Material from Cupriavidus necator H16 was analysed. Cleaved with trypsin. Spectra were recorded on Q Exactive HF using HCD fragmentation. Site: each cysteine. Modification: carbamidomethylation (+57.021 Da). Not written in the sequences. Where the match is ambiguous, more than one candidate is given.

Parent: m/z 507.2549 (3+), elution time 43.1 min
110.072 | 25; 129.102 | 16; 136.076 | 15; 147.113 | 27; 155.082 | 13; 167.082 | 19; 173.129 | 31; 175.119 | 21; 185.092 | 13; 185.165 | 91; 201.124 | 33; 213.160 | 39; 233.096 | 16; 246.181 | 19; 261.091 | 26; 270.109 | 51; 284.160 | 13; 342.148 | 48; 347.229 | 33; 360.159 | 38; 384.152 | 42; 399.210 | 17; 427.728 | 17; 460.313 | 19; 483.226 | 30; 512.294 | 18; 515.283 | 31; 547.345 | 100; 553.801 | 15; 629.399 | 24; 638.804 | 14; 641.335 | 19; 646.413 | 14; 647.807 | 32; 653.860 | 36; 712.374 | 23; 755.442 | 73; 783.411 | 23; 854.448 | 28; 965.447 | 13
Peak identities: 129.102 y1-H2O, 147.113 y1, 233.096 a2, 246.181 y2, 261.091 b2, 270.109 internal PGD, 342.148 b3-H2O, 347.229 y3, 360.159 b3, 384.152 internal PGDN, 460.313 y4, 515.283 y10++, 547.345 y5, 646.413 y6
Shortlist:
* EMVMPGDNVSITVK - 99%
Modifications: none
Elemental formula: C64H110N16O22S2
Monoisotopic mass: 1518.7422 Da
Error: +0.4 ppm
Intensity explained: 41%
Backbone bonds with an ion: 9 of 13
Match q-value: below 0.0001
Source protein: Elongation factor Tu (tuf1, Q0K5Z9)
Taxon: Cupriavidus necator
Precursor neutral mass: 1518.743 Da